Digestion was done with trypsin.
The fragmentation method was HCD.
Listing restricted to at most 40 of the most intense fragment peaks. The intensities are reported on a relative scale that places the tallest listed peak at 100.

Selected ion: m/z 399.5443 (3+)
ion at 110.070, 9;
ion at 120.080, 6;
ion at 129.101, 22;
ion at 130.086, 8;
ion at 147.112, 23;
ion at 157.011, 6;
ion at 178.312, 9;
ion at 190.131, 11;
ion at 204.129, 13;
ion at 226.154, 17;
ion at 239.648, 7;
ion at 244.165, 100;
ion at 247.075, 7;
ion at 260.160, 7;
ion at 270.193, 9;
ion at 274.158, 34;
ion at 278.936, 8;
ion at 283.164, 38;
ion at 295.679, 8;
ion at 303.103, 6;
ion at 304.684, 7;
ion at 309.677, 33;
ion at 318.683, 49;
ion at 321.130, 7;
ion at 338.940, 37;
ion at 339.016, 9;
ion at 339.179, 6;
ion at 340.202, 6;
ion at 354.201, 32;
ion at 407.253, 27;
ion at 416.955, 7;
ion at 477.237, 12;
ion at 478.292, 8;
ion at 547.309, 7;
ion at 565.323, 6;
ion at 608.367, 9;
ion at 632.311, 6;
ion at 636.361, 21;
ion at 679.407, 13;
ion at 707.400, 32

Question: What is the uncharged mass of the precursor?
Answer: The calculation (m/z − 1.00728) × 3 returns 1195.611 Da.

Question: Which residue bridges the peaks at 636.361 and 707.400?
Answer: Gap 71.039: alanine (A), residue mass 71.037.

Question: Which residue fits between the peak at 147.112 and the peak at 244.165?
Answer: Subtraction gives 97.053, which matches the residue mass of proline (P) (97.053).

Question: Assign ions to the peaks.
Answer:
110.070: imm(H)
129.101: y1-18
130.086: y1-17
147.112: y1
204.129: b3(2+)
226.154: y2-18
239.648: b4(2+)
244.165: y2
247.075: int MD
270.193: b2
274.158: b5-18(2+)
283.164: b5(2+)
309.677: b6-18(2+)
318.683: b6(2+)
354.201: b7(2+)
407.253: b3
477.237: b9(2+)
478.292: b4
547.309: b5-18
565.323: b5
608.367: a6
632.311: y6
636.361: b6
707.400: b7

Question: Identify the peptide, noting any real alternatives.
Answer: RLHASAAMDPK
Confidence: confident

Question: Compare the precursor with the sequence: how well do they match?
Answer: That is an error of -1.8 ppm, since the calculated m/z is 399.5450.

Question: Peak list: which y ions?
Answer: y1, y2 and y6.

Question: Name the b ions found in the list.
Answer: b2, b3, b4, b5, b6, b7 and b9.